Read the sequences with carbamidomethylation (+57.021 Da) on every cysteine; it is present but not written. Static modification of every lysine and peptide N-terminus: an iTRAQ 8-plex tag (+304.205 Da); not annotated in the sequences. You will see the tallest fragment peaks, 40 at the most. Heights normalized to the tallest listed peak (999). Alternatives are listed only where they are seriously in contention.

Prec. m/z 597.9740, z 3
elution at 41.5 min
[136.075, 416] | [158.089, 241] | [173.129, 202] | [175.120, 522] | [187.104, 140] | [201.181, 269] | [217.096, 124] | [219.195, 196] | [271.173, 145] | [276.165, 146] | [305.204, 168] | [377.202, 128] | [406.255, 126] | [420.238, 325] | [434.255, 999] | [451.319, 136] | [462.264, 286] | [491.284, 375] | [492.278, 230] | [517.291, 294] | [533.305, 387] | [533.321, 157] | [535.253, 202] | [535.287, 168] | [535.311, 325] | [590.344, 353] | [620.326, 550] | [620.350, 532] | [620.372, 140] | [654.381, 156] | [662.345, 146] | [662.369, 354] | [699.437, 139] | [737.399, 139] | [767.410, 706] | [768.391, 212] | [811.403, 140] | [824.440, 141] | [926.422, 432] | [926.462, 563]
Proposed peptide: ETFEDVFSASSLR
Match probability: 99%
Monoisotopic mass: 1790.8993 Da | Bonds covered: 8 of 12 | Protein: Tartrate-resistant acid phosphatase type 5 (ACP5, A0ABI8ABE4) | Residues: 88-100 | Species: Felis catus
What each peak is: 158.089 (y1-NH3) | 175.120 (y1) | 271.173 (y2-NH3) | 406.255 (a1) | 434.255 (b1) | 462.264 (y4) | 517.291 (b2-H2O) | 533.305 (y5) | 535.311 (b2) | 620.326 (y6) | 654.381 (a3) | 767.410 (y7) | 811.403 (b4)

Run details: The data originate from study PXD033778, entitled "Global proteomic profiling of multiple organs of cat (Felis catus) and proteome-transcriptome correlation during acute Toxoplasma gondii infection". Sampled organism(s): Felis catus. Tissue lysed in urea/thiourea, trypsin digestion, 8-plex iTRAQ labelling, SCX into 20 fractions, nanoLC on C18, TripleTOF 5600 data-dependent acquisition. Conditions of this sample: time: 7 days post-infection. The digest was prepared with trypsin. Instrument for these spectra: TripleTOF 5600.